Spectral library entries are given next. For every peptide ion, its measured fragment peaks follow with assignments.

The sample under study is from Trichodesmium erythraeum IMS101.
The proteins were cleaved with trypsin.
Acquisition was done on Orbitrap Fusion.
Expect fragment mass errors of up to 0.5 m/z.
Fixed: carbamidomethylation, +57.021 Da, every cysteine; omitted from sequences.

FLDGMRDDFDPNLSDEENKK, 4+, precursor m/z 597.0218
• 129.2=9%
• 130.2=8%
• 137.6=8%
• 138.0=8%
• 173.1=10%
• 184.1=8%
• 212.1=34%
• 213.1=10%
• 217.1=9%
• 233.1=67% (a2)
• 234.2=14%
• 243.1=13% (b2-H2O)
• 244.1=12%
• 245.1=9%
• 261.1=11% (b2)
• 356.1=8%
• 358.1=8%
• 389.2=9% (y3)
• 518.2=11% (y4)
• 575.3=14%
• 578.8=11%
• 579.2=10%
• 587.3=15% (y10^2+)
• 587.7=14%
• 588.2=13%
• 589.3=8%
• 619.3=20%
• 620.3=8%
• 647.3=20% (y5)
• 648.3=9% (y5 isotope)
• 690.2=17%
• 715.3=8%
• 732.4=25%
• 733.3=9%
• 762.3=26% (y6)
• 763.3=15% (y6 isotope)
• 803.4=9% (b14-H2O^2+)
• 830.4=9%
• 831.4=12% (y7-H2O)
• 832.3=9%
• 837.3=46%
• 838.3=28%
• 845.4=9%
• 849.3=75% (y7)
• 850.4=33% (y7 isotope)
• 851.3=11%
• 943.4=10%
• 952.3=100%
• 953.3=59%
• 954.3=20%
• 962.4=21% (y8)
• 963.4=14% (y8 isotope)
• 1065.3=28%
• 1066.3=22%
• 1067.4=9%
• 1076.5=14% (y9)
• 1077.5=12% (y9 isotope)
• 1157.5=9%
• 1163.3=24%
• 1164.3=13%
• 1165.3=8%
• 1173.5=12% (y10)
• 1212.4=15% (b10)
• 1213.4=13% (b10 isotope)
Posterior probability: 99%

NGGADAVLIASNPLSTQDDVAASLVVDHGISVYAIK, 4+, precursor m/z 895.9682
• 154.1=15% (b2-H2O)
• 171.1=25%
• 172.0=11%
• 256.1=13%
• 298.2=11%
• 305.2=11%
• 323.2=19%
• 341.2=100%
• 342.2=22%
• 397.2=12%
• 415.1=11% (b5)
• 442.2=14%
• 469.1=15% (b6-NH3)
• 494.3=13% (y4)
• 512.2=13%
• 557.2=14% (a7)
• 567.2=12% (b7-H2O)
• 568.3=17%
• 573.3=11%
• 584.3=13%
• 585.2=24% (b7)
• 601.3=11% (y11^2+)
• 680.3=12% (y6)
• 681.3=26% (b8-NH3)
• 682.3=14% (b8-NH3 isotope)
• 698.3=30% (b8)
• 699.3=12% (b8 isotope)
• 737.3=11%
• 769.3=17%
• 770.5=11%
• 782.0=37%
• 783.4=13% (a9)
• 788.9=11%
• 793.4=12% (y7)
• 795.4=13%
• 801.7=15%
• 811.4=17% (b9)
• 821.9=13% (y16^2+)
• 822.4=14%
• 831.7=11%
• 833.5=17% (y24^3+ or y8-NH3)
• 850.3=19% (y8)
• 870.0=11%
• 871.4=13% (y17^2+ or y25^3+)
• 882.4=13% (b10)
• 888.7=14%
• 891.7=17% (precursor-H2O^4+)
• 954.6=16%
• 987.0=12% (y19^2+)
• 987.5=30% (y9)
• 988.5=26%
• 1101.5=15% (y21^2+)
• 1102.5=20% (y10)
• 1103.5=13% (y10 isotope)
• 1144.5=19% (y22^2+)
• 1145.0=18%
• 1145.5=18%
• 1201.6=18% (y11)
• 1202.6=18%
• 1250.1=22% (y24^2+)
• 1300.6=18% (y12)
• 1500.7=21% (y14)
• 1501.8=16% (y14 isotope)
• 1643.9=14%
Posterior probability: 99%